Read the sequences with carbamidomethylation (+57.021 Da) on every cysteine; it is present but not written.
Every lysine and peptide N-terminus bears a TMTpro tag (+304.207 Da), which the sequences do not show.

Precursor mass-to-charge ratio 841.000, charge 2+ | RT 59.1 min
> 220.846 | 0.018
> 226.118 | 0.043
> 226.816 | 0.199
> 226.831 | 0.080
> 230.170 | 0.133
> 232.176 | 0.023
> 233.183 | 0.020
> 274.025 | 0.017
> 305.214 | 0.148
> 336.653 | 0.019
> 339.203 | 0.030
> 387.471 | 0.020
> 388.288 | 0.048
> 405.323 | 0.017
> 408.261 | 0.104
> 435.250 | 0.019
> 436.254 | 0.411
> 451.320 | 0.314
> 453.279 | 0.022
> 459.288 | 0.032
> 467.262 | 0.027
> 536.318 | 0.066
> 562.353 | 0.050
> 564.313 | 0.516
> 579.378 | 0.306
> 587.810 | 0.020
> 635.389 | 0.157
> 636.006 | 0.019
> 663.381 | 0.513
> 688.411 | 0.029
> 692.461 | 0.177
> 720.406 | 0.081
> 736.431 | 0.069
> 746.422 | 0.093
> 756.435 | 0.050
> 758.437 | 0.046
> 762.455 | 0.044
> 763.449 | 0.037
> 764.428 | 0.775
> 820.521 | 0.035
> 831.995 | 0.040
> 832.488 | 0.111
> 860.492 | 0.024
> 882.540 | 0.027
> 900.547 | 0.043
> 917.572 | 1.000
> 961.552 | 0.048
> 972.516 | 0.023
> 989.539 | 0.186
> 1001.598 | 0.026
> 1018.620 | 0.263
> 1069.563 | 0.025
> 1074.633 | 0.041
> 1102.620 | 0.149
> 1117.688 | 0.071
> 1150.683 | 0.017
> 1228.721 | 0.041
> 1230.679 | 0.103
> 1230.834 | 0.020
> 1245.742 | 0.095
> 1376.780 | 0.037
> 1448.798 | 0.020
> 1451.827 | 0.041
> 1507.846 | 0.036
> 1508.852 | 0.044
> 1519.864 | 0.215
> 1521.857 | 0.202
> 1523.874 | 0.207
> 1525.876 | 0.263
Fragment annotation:
  451.320 y1 +K
  579.378 y2 +Q
  692.461 y3 +I
  820.521 y4 +Q
  917.572 y5 +P
  459.288 y5^2
  1018.620 y6 +T
  1117.688 y7 +V
  1245.742 y8 +Q
  436.254 b1 +M
  564.313 b2 +Q
  663.381 b3 +V
  764.428 b4 +T
  989.539 b6 +PQ
  1102.620 b7 +I
  1230.679 b8 +Q
  562.353 y2-NH3
  900.547 y5-NH3
  1001.598 y6-NH3
  1228.721 y8-NH3
  746.422 b4-H2O
  972.516 b6-NH3
  408.261 a1
  536.318 a2
  635.389 a3
  736.431 a4
  1074.633 a7
  831.995 prec-H2O^2
  832.488 prec-NH3^2
  226.118 int. PQ
  339.203 int. PQI
  467.262 int. PQIQ
  305.214 tag ion
Peptide call: MQVTPQIQK, 0.99
Mods: only the fixed ones
Monoisotopic mass: 1679.9890 Da
Explained intensity: 73%
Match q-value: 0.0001
Protein match: Peptide chain release factor 3 (prfC, Q6ML87)
Protein positions: 1-9
Organism: Bdellovibrio bacteriovorus
Precursor neutral mass: 1679.985 Da
Order taken from the database: none

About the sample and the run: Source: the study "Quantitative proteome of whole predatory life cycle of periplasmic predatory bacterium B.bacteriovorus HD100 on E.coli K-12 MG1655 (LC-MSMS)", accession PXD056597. Sample species: Bdellovibrio bacteriovorus HD100. Conditions of this sample: strain: HD100 and K-12 MG1655; material: cell pellet; genotype: wild type; medium: Ca/HEPES buffer. Proteolysis was carried out with trypsin. Acquired on Orbitrap Fusion Lumos.